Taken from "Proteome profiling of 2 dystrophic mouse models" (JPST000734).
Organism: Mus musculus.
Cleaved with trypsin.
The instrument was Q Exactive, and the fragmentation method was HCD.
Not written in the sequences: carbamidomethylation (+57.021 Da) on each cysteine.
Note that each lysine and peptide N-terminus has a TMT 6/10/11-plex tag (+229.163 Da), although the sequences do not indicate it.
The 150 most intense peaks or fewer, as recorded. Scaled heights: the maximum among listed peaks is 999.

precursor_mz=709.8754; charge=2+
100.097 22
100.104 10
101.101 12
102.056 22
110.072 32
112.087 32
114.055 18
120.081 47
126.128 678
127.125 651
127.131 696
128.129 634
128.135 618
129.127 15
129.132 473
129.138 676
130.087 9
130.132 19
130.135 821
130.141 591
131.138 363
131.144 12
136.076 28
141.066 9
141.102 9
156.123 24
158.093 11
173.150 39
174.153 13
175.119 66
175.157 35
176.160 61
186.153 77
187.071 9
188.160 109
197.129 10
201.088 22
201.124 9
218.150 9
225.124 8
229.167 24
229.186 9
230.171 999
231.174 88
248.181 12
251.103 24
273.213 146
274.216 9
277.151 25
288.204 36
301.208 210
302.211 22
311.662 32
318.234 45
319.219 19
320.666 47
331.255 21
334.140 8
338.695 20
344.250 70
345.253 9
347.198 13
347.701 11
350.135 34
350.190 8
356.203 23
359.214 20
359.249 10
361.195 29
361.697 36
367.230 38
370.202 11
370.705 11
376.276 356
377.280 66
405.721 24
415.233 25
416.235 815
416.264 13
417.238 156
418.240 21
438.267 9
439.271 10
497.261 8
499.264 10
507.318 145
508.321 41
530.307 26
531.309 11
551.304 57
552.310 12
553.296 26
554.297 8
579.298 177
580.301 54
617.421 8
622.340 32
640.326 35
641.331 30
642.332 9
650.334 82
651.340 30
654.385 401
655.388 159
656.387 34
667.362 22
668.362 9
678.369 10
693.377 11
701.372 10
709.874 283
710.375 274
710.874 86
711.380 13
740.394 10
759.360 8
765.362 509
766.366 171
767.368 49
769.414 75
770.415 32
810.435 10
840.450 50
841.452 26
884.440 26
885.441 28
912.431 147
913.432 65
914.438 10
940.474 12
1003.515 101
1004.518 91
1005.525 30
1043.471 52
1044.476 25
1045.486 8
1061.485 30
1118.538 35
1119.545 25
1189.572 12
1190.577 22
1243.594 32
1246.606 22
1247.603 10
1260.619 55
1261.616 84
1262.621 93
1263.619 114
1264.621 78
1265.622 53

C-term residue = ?
Lysine, written K.

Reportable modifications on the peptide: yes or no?
No reportable modification.

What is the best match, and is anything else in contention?
1) ADYADFMK [secure]

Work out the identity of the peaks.
mz,ion
230.171,whole tag
130.135,reporter ion
416.235,b2
127.131,reporter ion
126.128,reporter ion
129.138,reporter ion
127.125,reporter ion
128.129,reporter ion
128.135,reporter ion
130.141,reporter ion
765.362,b5
129.132,reporter ion
654.385,y3
131.138,reporter ion
376.276,y1
709.874,p++
710.375,p++ isotope
301.208,b1
579.298,b3
766.366,b5 isotope
655.388,y3 isotope
417.238,b2 isotope
912.431,b6
273.213,a1
507.318,y2
1003.515,y6
1004.518,y6 isotope
231.174,whole tag isotope
710.874,p++ 2nd isotope
650.334,b4
769.414,y4
377.280,y1 isotope
913.432,b6 isotope
551.304,a3
580.301,b3 isotope
1043.471,b7
840.450,y5
767.368,b5 2nd isotope
120.081,Imm-F
508.321,y2 isotope
1118.538,y7
350.135,int DYA
656.387,y3 2nd isotope
770.415,y4 isotope
622.340,a4
651.340,b4 isotope
1005.525,y6 2nd isotope
136.076,Imm-Y
885.441,a6 isotope
884.440,a6
841.452,y5 isotope
1044.476,b7 isotope
1119.545,y7 isotope
302.211,b1 isotope
418.240,b2 2nd isotope
130.132,reporter ion
129.127,reporter ion
711.380,p++ 3rd isotope
552.310,a3 isotope
131.144,reporter ion
914.438,b6 2nd isotope
359.249,y1-NH3
187.071,int AD
274.216,a1 isotope
1045.486,b7 2nd isotope
334.140,int ADF
Looks chimeric with: HADSVAELGEQIDNLQR/3 at m/z 708.70, with y1 175.119, y3 416.264, b2 438.267, y4 530.307, b3 553.296, b4 640.326, b6 810.435